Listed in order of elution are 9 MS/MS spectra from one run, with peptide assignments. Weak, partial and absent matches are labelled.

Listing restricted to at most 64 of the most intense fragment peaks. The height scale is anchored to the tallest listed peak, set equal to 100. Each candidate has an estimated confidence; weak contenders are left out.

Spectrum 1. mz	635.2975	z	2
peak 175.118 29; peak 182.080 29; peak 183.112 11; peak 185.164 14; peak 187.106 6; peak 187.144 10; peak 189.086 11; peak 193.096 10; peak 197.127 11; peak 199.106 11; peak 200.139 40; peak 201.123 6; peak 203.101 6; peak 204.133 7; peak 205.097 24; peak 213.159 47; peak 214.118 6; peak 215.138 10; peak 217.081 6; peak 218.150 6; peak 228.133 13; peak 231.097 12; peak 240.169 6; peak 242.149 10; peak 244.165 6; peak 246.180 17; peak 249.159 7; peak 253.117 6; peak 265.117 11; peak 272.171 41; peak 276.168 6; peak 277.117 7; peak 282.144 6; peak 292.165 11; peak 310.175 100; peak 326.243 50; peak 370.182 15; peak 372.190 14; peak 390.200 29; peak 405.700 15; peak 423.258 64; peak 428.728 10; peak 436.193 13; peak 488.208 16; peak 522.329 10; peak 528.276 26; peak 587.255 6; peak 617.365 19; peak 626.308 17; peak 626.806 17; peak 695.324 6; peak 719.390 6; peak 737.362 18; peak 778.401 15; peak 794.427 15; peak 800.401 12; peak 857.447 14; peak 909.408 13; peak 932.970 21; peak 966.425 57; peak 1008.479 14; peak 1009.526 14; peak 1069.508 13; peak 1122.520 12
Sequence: FGVGD(cam)STIC(cam)TR
P(correct): 90%
Elemental formula: C52H84N16O19S | Error: -1.2 ppm | Cleavages seen: 8 of 10
Peak identities: y(1) = 175.12 | y(2) = 276.17 | y(3) = 436.19 | y(6) = 737.36 | y(7) = 909.41 | y(8) = 966.43 | y(10) = 1122.52 | b(2) = 205.10

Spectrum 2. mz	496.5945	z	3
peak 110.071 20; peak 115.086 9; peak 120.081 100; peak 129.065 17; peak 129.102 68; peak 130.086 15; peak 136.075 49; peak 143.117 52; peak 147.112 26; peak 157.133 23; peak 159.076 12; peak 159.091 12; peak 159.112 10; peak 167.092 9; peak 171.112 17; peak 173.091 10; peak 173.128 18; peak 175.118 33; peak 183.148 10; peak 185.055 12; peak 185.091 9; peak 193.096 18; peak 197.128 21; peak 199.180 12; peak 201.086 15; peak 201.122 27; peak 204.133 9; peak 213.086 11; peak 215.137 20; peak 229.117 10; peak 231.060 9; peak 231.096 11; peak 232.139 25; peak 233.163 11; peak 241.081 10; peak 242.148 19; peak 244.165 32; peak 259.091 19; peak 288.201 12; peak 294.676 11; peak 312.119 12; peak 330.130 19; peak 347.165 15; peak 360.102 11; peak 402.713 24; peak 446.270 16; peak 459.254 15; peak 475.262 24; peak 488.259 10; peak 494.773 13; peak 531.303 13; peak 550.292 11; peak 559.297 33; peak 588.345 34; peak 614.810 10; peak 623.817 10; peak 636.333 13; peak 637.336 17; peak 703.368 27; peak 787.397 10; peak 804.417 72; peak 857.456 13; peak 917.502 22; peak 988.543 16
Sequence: AGIEEAITDLKD(cam)R
P(correct): 70%
Other candidates: none of these - 30%
Peak identities: y(1) = 175.12 | y(2) = 347.17 | y(3) = 475.26 | y(4) = 588.35 | y(4)++ = 294.68 | y(5) = 703.37 | y(6) = 804.42 | y(6)++ = 402.71 | y(7) = 917.50 | y(7)++ = 459.25 | y(8) = 988.54 | y(8)++ = 494.77 | y(9)++ = 559.30 | y(10)++ = 623.82 | b(2) = 129.07 | b(3) = 242.15 | y(6)-NH3 = 787.40 | y(9)-H2O++ = 550.29 | y(10)-H2O++ = 614.81 | EEA-H2O internal = 312.12 | EEA internal = 330.13

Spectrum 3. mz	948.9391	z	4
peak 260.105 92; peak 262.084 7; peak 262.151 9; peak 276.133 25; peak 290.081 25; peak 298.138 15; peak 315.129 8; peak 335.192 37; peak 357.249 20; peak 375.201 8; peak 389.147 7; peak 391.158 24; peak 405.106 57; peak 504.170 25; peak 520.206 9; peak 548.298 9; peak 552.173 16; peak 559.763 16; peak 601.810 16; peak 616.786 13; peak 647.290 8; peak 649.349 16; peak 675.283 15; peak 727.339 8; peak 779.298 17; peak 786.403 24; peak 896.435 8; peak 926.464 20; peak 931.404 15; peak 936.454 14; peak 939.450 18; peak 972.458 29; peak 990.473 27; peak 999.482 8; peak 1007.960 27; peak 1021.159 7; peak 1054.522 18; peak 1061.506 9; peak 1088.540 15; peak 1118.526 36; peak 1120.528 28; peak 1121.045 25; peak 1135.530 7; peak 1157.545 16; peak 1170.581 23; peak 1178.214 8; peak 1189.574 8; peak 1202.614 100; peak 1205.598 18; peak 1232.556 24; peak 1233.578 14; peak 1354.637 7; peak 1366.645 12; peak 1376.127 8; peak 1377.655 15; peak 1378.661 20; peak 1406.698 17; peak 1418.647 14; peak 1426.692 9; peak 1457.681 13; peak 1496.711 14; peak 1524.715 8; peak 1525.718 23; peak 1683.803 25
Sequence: VC(cam)EDFQVYC(cam)TLHPKPIVDGDWNGAGM(ox)HTNVSTK via the M+1 peak
P(correct): 95%
Elemental formula: C164H247N45O53S3 | Cleavages seen: 17 of 32
Peak identities: y(3) = 335.19 | y(5) = 548.30 | y(6) = 649.35 | y(7) = 786.40 | y(9) = 990.47 | y(10) = 1061.51 | y(11) = 1118.53 | y(11)++ = 559.76 | y(12) = 1232.56 | y(12)++ = 616.79 | y(13) = 1418.65 | y(19)++ = 1007.96 | y(21)++ = 1120.53 | y(25)++ = 1376.13 | y(26)++ = 1457.68 | y(31)+++ = 1178.21 | b(2) = 260.11 | b(3) = 389.15 | b(4) = 504.17 | b(6) = 779.30 | y(9)-CH4SO = 926.46 | y(9)-H2O = 972.46 | y(11)-CH4SO = 1054.52 | y(13)-CH4SO = 1354.64 | y(21)-CH4SO++ = 1088.54 | b(19)-H2O++ = 1121.05 | C(cam)T internal = 262.08 | FQ internal = 276.13 | C(cam)E internal = 290.08 | FQV internal = 375.20 | DFQ internal = 391.16 | C(cam)ED internal = 405.11 | EDFQ internal = 520.21 | C(cam)EDF internal = 552.17

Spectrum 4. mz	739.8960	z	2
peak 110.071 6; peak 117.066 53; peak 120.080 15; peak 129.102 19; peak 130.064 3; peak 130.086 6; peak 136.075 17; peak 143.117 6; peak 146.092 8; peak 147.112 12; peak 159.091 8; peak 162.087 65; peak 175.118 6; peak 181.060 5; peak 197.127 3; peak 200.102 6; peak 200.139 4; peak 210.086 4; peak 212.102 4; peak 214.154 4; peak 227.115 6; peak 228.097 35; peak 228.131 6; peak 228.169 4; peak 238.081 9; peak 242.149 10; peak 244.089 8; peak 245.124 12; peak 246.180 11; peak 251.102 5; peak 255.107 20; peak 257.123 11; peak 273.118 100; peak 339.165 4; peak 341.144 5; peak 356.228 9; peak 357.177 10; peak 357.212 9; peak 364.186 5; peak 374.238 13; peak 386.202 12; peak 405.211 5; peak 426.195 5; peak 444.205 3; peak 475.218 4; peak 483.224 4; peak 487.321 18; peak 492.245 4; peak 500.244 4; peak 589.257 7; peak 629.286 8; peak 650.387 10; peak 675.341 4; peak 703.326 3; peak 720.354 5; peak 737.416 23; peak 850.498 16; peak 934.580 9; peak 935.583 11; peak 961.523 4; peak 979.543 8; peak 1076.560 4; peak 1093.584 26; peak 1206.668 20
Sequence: (cam)-SQINELSYLQVK
P(correct): 70%
Other candidates: none of these - 30%
Peak identities: y(1) = 147.11 | y(2) = 246.18 | y(3) = 374.24 | y(4) = 487.32 | y(5) = 650.39 | y(6) = 737.42 | y(7) = 850.50 | y(8) = 979.54 | y(9) = 1093.58 | y(10) = 1206.67 | b(2) = 273.12 | b(3) = 386.20 | b(4) = 500.24 | b(5) = 629.29 | y(1)-H2O = 129.10 | y(1)-NH3 = 130.09 | y(2)-H2O = 228.17 | y(3)-H2O = 356.23 | y(3)-NH3 = 357.21 | y(8)-H2O = 961.52 | y(9)-NH3 = 1076.56 | b(2)-H2O = 255.11 | a(1) = 117.07 | a(2) = 245.12 | IN-CO internal = 200.14 | QI-CO internal = 214.15 | IN internal = 228.13 | QI internal = 242.15 | SY internal = 251.10 | INE-H2O internal = 339.17 | INE internal = 357.18 | LSY internal = 364.19 | YLQ internal = 405.21 | NELS internal = 444.21 | SYLQ internal = 492.25 | imm. Y = 136.08

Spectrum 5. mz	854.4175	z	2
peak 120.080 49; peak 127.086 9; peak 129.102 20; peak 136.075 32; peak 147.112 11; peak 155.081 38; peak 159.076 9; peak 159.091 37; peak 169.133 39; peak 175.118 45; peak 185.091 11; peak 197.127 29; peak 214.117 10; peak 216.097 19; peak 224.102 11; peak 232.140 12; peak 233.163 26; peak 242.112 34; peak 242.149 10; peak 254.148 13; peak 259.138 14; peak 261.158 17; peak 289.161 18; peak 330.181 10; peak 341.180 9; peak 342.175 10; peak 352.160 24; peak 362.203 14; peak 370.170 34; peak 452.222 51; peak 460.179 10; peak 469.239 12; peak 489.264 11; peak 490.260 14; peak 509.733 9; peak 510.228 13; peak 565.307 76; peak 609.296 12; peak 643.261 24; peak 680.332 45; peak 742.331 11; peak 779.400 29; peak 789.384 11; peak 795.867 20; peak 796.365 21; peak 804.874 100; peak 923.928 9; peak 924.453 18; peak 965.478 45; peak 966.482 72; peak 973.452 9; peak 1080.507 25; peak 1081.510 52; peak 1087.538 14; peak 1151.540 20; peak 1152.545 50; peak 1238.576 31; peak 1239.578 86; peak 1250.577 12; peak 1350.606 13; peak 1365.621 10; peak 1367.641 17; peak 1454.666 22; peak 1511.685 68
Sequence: VPGSQSADWVDIYNR via the M+1 peak
P(correct): 90%
Elemental formula: C75H111N21O25 | Cleavages seen: 13 of 14
Peak identities: y(1) = 175.12 | y(2) = 289.16 | y(3) = 452.22 | y(4) = 565.31 | y(5) = 680.33 | y(6) = 779.40 | y(7) = 965.48 | y(8) = 1080.51 | y(9) = 1151.54 | y(10) = 1238.58 | b(2) = 197.13 | b(3) = 254.15 | b(4) = 341.18 | b(5) = 469.24 | b(8) = 742.33 | b(7)-H2O = 609.30 | a(2) = 169.13 | PGS-H2O internal = 224.10 | PGS internal = 242.11 | PGSQ internal = 370.17 | SADW internal = 460.18 | imm. Y = 136.08 | imm. W = 159.09 | y(7) M+1 = 966.48 | y(8) M+1 = 1081.51 | y(9) M+1 = 1152.55 | y(10) M+1 = 1239.58

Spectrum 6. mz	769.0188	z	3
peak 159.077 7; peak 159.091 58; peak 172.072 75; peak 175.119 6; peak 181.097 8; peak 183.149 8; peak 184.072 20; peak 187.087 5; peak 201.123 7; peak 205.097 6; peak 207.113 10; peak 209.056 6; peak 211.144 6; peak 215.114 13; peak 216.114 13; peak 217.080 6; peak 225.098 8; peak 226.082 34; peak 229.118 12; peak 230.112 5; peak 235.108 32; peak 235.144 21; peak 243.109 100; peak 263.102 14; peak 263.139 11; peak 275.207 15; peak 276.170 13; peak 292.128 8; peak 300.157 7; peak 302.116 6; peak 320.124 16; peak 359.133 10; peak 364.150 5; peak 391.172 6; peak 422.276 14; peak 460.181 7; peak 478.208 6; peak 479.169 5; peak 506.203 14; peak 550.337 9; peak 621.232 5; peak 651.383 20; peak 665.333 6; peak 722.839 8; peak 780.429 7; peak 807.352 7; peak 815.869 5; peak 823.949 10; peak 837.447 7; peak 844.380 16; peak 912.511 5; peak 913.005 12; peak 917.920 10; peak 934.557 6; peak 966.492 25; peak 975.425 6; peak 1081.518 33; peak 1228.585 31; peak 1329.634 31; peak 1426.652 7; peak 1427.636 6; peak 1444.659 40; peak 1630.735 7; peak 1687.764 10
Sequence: NGAIDFGWDTFDEE(cam)TQFKK
P(correct): 45%
Other candidates: NGAIDFGWDTFDE(cam)ETQFKK - 25%; none of these - 30%
Peak identities (top candidate): y(2) = 275.21 | y(3) = 422.28 | y(4) = 550.34 | y(5) = 651.38 | y(6) = 837.45 | y(7) = 966.49 | y(8) = 1081.52 | y(9) = 1228.59 | y(10) = 1329.63 | y(11) = 1444.66 | y(11)++ = 722.84 | y(12) = 1630.74 | y(12)++ = 815.87 | y(13) = 1687.76 | y(13)++ = 844.38 | y(14)++ = 917.92 | y(15)++ = 975.43 | b(2) = 172.07 | b(3) = 243.11 | y(11)-H2O = 1426.65 | y(11)-NH3 = 1427.64 | y(12)-NH3++ = 807.35 | b(3)-H2O = 225.10 | b(3)-NH3 = 226.08 | a(3) = 215.11 | ID-CO internal = 201.12 | FG internal = 205.10 | DT internal = 217.08 | ID internal = 229.12 | TQ internal = 230.11 | DF-CO internal = 235.11 | DF internal = 263.10 | FK internal = 276.17 | AID internal = 300.16 | WD internal = 302.12 | DFG internal = 320.12 | GWD internal = 359.13 | DTF internal = 364.15 | GWDT internal = 460.18 | DFGW internal = 506.20 | imm. W = 159.09

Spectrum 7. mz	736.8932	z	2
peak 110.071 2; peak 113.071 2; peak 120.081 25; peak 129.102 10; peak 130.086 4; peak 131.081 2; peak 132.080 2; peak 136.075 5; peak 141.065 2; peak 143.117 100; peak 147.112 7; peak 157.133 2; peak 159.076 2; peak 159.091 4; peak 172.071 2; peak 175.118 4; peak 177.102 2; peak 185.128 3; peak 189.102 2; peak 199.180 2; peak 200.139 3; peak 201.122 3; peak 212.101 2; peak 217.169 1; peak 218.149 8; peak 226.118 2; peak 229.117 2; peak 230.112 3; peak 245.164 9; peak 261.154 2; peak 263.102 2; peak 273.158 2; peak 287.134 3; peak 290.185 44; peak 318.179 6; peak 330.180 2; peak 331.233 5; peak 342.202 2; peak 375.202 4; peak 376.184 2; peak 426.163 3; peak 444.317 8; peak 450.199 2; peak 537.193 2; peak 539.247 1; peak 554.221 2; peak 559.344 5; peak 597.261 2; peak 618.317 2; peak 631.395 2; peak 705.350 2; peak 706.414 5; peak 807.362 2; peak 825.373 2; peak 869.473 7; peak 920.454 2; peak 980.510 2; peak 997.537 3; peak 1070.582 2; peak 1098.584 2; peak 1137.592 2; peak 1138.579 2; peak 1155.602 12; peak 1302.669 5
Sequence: (cam)-LFGTQYFDLLAK
P(correct): 85%
Other candidates: none of these - 15%
Elemental formula: C71H105N15O19 | Error: +0.5 ppm | Cleavages seen: 11 of 11
Peak identities: y(1) = 147.11 | y(2) = 218.15 | y(3) = 331.23 | y(4) = 444.32 | y(5) = 559.34 | y(6) = 706.41 | y(7) = 869.47 | y(8) = 997.54 | y(9) = 1098.58 | y(10) = 1155.60 | y(11) = 1302.67 | b(2) = 318.18 | b(3) = 375.20 | y(1)-H2O = 129.10 | y(1)-NH3 = 130.09 | y(2)-H2O = 200.14 | y(2)-NH3 = 201.12 | y(8)-NH3 = 980.51 | y(10)-H2O = 1137.59 | y(10)-NH3 = 1138.58 | a(1) = 143.12 | a(2) = 290.19 | GT-CO internal = 131.08 | GT-H2O internal = 141.07 | LA-CO internal = 157.13 | GT internal = 159.08 | LA internal = 185.13 | TQ-H2O internal = 212.10 | DL internal = 229.12 | TQ internal = 230.11 | FD internal = 263.10 | GTQ internal = 287.13 | DLL internal = 342.20 | FDL internal = 376.18 | YFD internal = 426.16 | GTQY internal = 450.20 | YFDL internal = 539.25 | QYFD internal = 554.22 | imm. F = 120.08 | imm. Y = 136.08

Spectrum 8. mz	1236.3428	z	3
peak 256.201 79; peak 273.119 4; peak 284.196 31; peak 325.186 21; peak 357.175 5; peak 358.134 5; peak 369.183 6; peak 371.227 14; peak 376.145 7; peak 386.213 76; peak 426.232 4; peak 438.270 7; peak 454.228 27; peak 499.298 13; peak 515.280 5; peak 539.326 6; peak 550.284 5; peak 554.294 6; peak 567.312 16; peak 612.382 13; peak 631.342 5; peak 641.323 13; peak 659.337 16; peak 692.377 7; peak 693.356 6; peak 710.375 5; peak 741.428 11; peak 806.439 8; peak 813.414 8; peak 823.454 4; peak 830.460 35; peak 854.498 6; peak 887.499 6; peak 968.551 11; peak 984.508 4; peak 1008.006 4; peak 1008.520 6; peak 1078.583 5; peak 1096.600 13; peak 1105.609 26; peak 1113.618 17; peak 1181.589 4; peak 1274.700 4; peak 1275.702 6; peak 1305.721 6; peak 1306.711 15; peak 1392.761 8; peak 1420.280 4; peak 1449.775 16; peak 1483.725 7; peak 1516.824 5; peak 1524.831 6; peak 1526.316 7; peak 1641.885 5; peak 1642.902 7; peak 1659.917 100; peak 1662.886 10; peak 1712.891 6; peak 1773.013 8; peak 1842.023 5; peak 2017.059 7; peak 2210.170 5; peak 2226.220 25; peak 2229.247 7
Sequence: (cam)-ILSGSGSPLNIGNTLPLNEIPLGSSIHNIELIPNR
P(correct): 70%
Other candidates: none of these - 30%
Peak identities: y(3) = 386.21 | y(4) = 499.30 | y(5) = 612.38 | y(6) = 741.43 | y(7) = 854.50 | y(8) = 968.55 | y(9) = 1105.61 | y(11) = 1305.72 | y(12) = 1392.76 | y(13) = 1449.78 | y(15) = 1659.92 | y(15)++ = 830.46 | y(16) = 1773.01 | y(20) = 2226.22 | y(20)++ = 1113.62 | y(28)++ = 1524.83 | b(2) = 284.20 | b(3) = 371.23 | b(5) = 515.28 | b(7) = 659.34 | b(11) = 1096.60 | y(3)-NH3 = 369.18 | y(15)-H2O = 1641.89 | y(15)-NH3 = 1642.90 | b(6)-H2O = 554.29 | b(7)-H2O = 641.32 | b(11)-H2O = 1078.58 | a(2) = 256.20 | a(7) = 631.34 | GNT internal = 273.12 | PLN internal = 325.19 | LNE internal = 357.18 | NTLP internal = 426.23 | PLNI internal = 438.27 | PLNE internal = 454.23 | PLNEI internal = 567.31

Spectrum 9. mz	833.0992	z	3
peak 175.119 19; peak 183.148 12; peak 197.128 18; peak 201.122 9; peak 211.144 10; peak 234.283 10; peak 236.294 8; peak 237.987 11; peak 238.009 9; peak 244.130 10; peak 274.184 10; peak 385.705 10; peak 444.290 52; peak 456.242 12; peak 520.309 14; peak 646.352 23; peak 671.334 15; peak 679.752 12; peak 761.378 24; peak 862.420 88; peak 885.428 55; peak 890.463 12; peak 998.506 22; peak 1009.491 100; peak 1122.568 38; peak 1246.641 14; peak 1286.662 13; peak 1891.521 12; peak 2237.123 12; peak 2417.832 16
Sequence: (cam)-SPTLSAGVDLLTYLFTDSDGLVR
P(correct): 65%
Other candidates: none of these - 35%
Peak identities: y(1) = 175.12 | y(2) = 274.18 | y(4) = 444.29 | y(6) = 646.35 | y(7) = 761.38 | y(8) = 862.42 | y(9) = 1009.49 | y(10) = 1122.57 | b(4) = 456.24 | b(7) = 671.33 | b(9) = 885.43 | b(10) = 998.51 | LS internal = 201.12

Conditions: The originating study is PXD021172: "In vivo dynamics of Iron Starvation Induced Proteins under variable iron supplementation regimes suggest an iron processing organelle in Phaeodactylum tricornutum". Species sampled: Phaeodactylum tricornutum. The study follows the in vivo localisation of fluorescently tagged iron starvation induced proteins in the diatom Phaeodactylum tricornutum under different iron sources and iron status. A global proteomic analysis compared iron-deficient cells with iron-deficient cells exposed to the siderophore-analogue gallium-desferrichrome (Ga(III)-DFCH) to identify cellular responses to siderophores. The sample: material: cells. The peptides come from proteins digested with trypsin. Note that the instrument was Q Exactive Plus.